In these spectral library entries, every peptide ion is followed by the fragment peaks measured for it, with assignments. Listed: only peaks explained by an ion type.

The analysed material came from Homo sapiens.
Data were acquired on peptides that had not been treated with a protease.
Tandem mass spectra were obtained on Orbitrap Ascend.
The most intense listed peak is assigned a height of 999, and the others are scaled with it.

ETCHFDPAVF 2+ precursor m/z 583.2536
120.081 999 Imm-F
166.086 319 y(1)
213.088 88 b(2)-H2O
231.098 87 b(2)
618.233 71 b(5)
715.252 202 b(6)-H2O
733.261 252 b(6)
901.349 845 b(8)
1000.427 72 b(9)
Estimated confidence: firm, 99%